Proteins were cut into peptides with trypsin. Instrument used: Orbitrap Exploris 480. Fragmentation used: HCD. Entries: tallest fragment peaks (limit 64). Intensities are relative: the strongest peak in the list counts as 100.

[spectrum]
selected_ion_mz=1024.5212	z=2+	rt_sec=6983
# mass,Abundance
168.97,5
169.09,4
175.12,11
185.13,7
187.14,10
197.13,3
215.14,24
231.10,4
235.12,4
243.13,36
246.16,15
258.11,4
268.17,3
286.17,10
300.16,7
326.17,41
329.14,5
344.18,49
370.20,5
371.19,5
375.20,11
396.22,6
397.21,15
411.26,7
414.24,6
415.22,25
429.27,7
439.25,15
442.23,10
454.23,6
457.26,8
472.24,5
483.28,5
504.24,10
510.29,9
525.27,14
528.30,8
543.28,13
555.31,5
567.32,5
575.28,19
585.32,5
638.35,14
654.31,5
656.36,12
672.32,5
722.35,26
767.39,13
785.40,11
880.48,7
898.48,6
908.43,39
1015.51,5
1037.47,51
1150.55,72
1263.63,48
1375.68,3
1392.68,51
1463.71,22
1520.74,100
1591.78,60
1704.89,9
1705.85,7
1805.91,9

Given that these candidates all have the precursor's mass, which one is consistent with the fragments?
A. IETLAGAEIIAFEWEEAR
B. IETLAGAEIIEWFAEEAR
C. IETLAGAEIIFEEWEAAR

B fits best.

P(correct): 0.99
Assigned peaks:
175.12: y1
246.16: y2
375.20: y3
504.24: y4
575.28: y5
722.35: y6
908.43: y7
1037.47: y8
1150.55: y9
1263.63: y10
1392.68: y11
1463.71: y12
1520.74: y13
1591.78: y14
1805.91: y16
243.13: b2
344.18: b3
457.26: b4
528.30: b5
585.32: b6
656.36: b7
785.40: b8
898.48: b9
326.17: b3-H2O
439.25: b4-H2O
510.29: b5-H2O
567.32: b6-H2O
638.35: b7-H2O
767.39: b8-H2O
880.48: b9-H2O
215.14: a2
429.27: a4
1015.51: precursor-H2O^2
185.13: internal-LA
231.10: internal-ET
258.11: internal-GAE
268.17: internal-TLA-H2O
286.17: internal-TLA
329.14: internal-AGAE
371.19: internal-GAEI
415.22: internal-ETLA